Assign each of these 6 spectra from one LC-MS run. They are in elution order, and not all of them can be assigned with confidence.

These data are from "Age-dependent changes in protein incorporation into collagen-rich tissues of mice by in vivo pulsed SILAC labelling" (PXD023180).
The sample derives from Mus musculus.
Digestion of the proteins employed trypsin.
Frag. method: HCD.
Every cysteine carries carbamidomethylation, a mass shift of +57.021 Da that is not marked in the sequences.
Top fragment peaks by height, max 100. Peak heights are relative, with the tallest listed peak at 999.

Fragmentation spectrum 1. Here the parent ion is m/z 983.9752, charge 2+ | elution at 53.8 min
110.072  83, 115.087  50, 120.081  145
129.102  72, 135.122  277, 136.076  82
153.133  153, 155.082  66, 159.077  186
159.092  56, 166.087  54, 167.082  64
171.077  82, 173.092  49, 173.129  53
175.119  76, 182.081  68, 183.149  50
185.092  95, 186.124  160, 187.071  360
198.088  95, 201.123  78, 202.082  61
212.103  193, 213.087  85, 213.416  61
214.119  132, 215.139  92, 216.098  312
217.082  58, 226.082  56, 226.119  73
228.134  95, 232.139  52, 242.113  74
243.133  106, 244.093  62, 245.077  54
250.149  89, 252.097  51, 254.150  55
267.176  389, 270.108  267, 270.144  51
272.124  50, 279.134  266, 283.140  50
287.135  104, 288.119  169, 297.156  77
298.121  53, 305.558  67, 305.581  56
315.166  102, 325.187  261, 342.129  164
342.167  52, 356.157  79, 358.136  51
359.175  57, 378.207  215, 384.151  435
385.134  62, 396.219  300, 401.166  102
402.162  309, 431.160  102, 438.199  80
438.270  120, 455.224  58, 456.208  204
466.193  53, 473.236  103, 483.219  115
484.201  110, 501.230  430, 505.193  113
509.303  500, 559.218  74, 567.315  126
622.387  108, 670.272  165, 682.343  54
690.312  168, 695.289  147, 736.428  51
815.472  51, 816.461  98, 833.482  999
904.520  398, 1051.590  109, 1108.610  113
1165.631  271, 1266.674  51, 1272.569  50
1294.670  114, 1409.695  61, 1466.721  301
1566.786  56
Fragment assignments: {"F immonium": 120.081, "y1-18": 135.122, "y1": 153.133, "internal-AT-18": 155.082, "a2": 159.077, "internal-AT": 173.092, "internal-NV-28": 186.124, "b2": 187.071, "internal-TN-18": 198.088, "internal-PN": 212.103, "internal-NV": 214.119, "internal-LE-28": 215.139, "internal-TN": 216.098, "internal-DE-28": 217.082, "internal-EN-18": 226.082, "internal-NI": 228.134, "internal-LE": 243.133, "internal-EN": 244.093, "internal-DE": 245.077, "y2-17": 250.149, "y2": 267.176, "b3-18": 270.108, "internal-VGD": 272.124, "internal-APN": 283.140, "internal-ATN": 287.135, "b3": 288.119, "internal-TNV-18": 297.156, "internal-TNV": 315.166, "internal-PNI": 325.187, "y3-18": 378.207, "b4-18": 384.151, "b4-17": 385.134, "y3": 396.219, "internal-VGDE": 401.166, "b4": 402.162, "internal-PNIL": 438.270, "a5": 473.236, "b5-18": 483.219, "b5-17": 484.201, "b5": 501.230, "y4": 509.303, "internal-PNILE": 567.315, "y5": 622.387, "y6": 736.428, "y7-18": 815.472, "y7-17": 816.461, "y7": 833.482, "y8": 904.520, "y9": 1051.590, "y10": 1108.610, "y11": 1165.631, "y12": 1294.670, "y13": 1409.695, "y14": 1466.721}
Possible identities: {"DATNVGDEGGFAPNILENK[+6.0201]": "99%"}

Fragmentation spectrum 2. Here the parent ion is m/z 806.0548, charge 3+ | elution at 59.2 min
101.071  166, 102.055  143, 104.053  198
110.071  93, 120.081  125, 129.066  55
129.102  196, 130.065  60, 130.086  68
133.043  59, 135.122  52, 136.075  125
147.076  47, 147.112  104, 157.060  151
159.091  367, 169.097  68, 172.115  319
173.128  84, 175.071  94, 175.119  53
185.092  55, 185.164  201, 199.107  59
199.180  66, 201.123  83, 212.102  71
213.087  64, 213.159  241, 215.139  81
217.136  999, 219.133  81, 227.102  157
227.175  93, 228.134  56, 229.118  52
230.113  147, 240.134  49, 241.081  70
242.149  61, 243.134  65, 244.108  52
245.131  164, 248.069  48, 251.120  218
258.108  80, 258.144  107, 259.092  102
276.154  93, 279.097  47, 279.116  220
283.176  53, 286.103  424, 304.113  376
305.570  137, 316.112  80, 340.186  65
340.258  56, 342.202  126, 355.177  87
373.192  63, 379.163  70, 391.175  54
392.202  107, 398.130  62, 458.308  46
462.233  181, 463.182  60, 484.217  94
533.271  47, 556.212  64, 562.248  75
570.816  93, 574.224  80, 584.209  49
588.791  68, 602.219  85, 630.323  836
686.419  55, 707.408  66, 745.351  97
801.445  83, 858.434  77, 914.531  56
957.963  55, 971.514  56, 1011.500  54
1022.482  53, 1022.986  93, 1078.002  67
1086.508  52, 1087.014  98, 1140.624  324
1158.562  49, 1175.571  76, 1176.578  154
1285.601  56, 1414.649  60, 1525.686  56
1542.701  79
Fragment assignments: {"Q immonium": 101.071, "E immonium": 102.055, "M immonium": 104.053, "y1-18": 129.102, "y1-17": 130.086, "y1": 147.112, "W immonium": 159.091, "a2": 217.136, "b2": 245.131, "y2-18": 258.144, "y2": 276.154, "internal-LLL": 340.258, "internal-DLL": 342.202, "b3-18": 355.177, "b3": 373.192, "y3": 462.233, "b4-18": 484.217, "y4": 533.271, "y5": 630.323, "y6": 745.351, "y7": 858.434, "y15^2": 957.963, "y8": 971.514, "y16^2": 1022.482, "y16^2+i": 1022.986, "y17-17^2": 1078.002, "y17^2": 1086.508, "y17^2+i": 1087.014}
Possible identities: {"MIQEEEWDRDLLLDPAWEK": "99%"}

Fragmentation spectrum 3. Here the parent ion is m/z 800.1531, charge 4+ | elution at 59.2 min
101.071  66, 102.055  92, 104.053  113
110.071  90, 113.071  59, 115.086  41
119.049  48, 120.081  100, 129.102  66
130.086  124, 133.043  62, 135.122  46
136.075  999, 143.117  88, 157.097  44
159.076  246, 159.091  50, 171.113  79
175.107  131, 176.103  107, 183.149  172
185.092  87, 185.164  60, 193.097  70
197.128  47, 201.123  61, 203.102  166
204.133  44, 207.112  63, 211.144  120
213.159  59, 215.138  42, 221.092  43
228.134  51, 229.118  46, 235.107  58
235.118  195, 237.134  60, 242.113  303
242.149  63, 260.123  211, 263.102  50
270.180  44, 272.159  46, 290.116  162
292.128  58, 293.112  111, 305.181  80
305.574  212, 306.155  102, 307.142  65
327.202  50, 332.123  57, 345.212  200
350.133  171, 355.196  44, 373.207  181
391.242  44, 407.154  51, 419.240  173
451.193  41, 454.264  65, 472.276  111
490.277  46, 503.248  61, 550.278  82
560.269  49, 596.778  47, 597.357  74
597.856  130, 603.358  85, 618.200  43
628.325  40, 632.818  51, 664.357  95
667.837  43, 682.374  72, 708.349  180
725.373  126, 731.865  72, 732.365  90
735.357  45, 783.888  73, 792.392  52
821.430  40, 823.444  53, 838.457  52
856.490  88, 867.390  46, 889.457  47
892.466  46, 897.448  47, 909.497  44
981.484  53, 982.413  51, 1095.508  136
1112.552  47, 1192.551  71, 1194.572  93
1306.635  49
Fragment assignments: {"E immonium": 102.055, "M immonium": 104.053, "H immonium": 110.071, "internal-GV-28": 129.102, "Y immonium": 136.075, "internal-GI-28": 143.117, "internal-GV": 157.097, "y1-17": 159.076, "internal-GI": 171.113, "a2": 175.107, "y1": 176.103, "internal-PI-28": 183.149, "b2-18": 185.092, "internal-IV-28": 185.164, "internal-GY-28": 193.097, "internal-VP": 197.128, "internal-VT": 201.123, "b2": 203.102, "internal-YA-28": 207.112, "internal-PI": 211.144, "internal-IV": 213.159, "internal-GY": 221.092, "internal-LD": 229.118, "internal-YA": 235.107, "internal-PH": 235.118, "b3-18": 242.113, "b3": 260.123, "internal-GIV": 270.180, "internal-TGI": 272.159, "y2-17": 290.116, "internal-GYA": 292.128, "internal-YE": 293.112, "internal-PHA": 306.155, "y2": 307.142, "internal-YEG-18": 332.123, "a4": 345.212, "internal-YEG": 350.133, "b4-18": 355.196, "b4": 373.207, "internal-ALPH": 419.240, "b5-18": 454.264, "b5": 472.276, "internal-PIYE": 503.248, "internal-PHAIM": 550.278, "internal-PIYEG": 560.269, "y5": 628.325, "b7-18": 682.374, "y6-17": 708.349, "y6": 725.373, "b16^2": 783.888, "y7-17": 821.430, "y7": 838.457, "y8-17": 892.466, "y8": 909.497, "y10-17": 1112.552}
Possible identities: {"TTGIVLDSGDGVTHNVPIYEGYALPHAIMR[+0.9840]": "40%", "something else": "60%"}

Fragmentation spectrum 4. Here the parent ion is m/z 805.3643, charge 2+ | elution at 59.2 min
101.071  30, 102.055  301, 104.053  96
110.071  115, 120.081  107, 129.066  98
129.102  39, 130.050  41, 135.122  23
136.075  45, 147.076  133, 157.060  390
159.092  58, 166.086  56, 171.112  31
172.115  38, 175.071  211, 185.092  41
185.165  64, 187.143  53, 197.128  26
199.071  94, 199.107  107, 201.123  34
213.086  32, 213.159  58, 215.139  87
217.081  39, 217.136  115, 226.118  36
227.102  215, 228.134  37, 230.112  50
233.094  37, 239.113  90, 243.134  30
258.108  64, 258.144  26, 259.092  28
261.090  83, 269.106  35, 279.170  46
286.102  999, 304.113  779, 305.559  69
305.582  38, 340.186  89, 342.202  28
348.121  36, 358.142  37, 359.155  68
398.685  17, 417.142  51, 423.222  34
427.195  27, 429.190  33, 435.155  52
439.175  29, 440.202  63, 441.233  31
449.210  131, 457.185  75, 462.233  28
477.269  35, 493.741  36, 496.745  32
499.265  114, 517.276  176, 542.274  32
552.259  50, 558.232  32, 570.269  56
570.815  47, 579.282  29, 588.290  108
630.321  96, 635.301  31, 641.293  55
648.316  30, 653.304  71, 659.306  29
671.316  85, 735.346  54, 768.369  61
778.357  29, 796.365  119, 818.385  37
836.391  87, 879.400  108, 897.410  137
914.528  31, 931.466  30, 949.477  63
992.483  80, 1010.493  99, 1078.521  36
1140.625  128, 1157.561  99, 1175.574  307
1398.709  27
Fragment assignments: {"E immonium": 102.055, "M immonium": 104.053, "H immonium": 110.071, "F immonium": 120.081, "a2": 147.076, "b2-18": 157.060, "y1": 166.086, "b2": 175.071, "internal-LT-28": 187.143, "internal-LT-18": 197.128, "internal-SE-18": 199.071, "internal-PE-28": 199.107, "internal-LT": 215.139, "internal-SE": 217.081, "internal-PE": 227.102, "internal-EM-28": 233.094, "internal-HT": 239.113, "internal-EL": 243.134, "internal-EM": 261.090, "internal-MH": 269.106, "y2": 279.170, "b3-18": 286.102, "b3": 304.113, "internal-PEL": 340.186, "internal-SEM": 348.121, "internal-EMP": 358.142, "b4-18": 417.142, "b4": 435.155, "internal-PELT": 441.233, "internal-TSMH": 457.185, "y4-18": 499.265, "y4": 517.276, "y10-18^2": 579.282, "y10^2": 588.290, "y5": 648.316, "internal-PELTSM": 659.306, "y6": 735.346, "parent-18^2": 796.365, "y7-18": 818.385, "y7": 836.391, "y8-18": 931.466, "y8": 949.477, "y9": 1078.521, "y10-18": 1157.561, "y10": 1175.574}
Possible identities: {"SSEMPELTSMHTLF": "99%"}

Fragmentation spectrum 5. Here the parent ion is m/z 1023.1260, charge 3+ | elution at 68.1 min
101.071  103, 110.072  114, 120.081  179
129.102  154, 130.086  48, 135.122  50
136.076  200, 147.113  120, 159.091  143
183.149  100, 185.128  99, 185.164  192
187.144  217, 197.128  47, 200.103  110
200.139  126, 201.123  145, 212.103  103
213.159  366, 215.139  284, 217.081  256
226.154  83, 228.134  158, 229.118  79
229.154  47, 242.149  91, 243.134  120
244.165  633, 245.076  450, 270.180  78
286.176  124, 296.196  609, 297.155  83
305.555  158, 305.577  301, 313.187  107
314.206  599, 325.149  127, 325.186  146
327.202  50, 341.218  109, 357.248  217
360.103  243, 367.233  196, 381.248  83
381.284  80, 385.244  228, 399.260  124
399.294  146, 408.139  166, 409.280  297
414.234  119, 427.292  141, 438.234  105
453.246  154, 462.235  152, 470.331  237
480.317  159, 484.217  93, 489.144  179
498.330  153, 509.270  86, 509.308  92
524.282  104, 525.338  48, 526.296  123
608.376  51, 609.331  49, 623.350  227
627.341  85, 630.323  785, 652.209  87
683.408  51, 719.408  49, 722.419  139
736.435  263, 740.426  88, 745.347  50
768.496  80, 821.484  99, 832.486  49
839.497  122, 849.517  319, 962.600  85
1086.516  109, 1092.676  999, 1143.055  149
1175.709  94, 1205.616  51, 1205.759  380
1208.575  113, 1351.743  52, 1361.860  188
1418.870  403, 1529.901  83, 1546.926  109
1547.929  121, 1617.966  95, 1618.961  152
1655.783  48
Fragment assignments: {"Q immonium": 101.071, "y1-18": 129.102, "y1-17": 130.086, "Y immonium": 136.076, "y1": 147.113, "W immonium": 159.091, "a2": 217.081, "b2": 245.076, "b3": 360.103, "y3": 462.235, "b4": 489.144, "y5": 630.323, "b5": 652.209, "y6": 745.347, "y17^2": 1086.516, "y18^2": 1143.055, "y19^2": 1208.575}
Possible identities: {"DEDEYMIQEEEWDRDLLLDPAWEK": "90%"}

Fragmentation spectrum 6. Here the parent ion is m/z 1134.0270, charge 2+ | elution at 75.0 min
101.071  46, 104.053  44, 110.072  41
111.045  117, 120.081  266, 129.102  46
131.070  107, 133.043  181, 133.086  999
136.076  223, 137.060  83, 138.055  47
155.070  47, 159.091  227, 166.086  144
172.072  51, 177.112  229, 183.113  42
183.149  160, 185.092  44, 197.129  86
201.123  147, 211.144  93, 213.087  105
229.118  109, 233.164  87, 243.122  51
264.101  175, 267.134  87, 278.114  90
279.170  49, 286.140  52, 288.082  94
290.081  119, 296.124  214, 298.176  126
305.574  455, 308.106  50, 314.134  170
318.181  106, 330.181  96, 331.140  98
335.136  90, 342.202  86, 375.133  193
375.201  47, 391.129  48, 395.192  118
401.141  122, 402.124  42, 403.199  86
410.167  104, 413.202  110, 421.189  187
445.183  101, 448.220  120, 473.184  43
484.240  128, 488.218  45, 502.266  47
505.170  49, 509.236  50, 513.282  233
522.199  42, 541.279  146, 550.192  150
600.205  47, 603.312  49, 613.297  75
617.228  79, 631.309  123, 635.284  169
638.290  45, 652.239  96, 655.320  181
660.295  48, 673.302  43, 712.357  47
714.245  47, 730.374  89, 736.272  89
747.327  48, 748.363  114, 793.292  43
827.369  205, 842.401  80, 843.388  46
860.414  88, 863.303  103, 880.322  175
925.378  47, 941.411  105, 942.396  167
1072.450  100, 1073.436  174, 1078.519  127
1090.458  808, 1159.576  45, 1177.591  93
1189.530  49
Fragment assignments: {"M immonium": 104.053, "F immonium": 120.081, "Y immonium": 136.076, "W immonium": 159.091, "y2": 264.101, "internal-PDT-18": 296.124, "internal-PIS": 298.176, "internal-PDT": 314.134, "internal-VAF": 318.181, "internal-SGW": 331.140, "internal-GYN": 335.136, "internal-NGDN": 401.141, "internal-PDTV": 413.202, "internal-SGWN": 445.183, "b4": 448.220, "internal-PDTVA": 484.240, "internal-PISGW": 541.279, "y5": 550.192, "internal-PDTVAF": 631.309, "internal-PISGWN": 655.320, "b6": 660.295, "y6": 736.272, "y7": 793.292, "b8-18": 842.401, "b8-17": 843.388, "b8": 860.414, "y8-17": 863.303, "y8": 880.322, "y10-18": 1072.450, "y10-17": 1073.436, "b10": 1078.519, "y10": 1090.458, "b11-18": 1159.576, "b11": 1177.591, "y11": 1189.530}
Possible identities: {"IGYNPDTVAFVPISGWNGDNM": "99%"}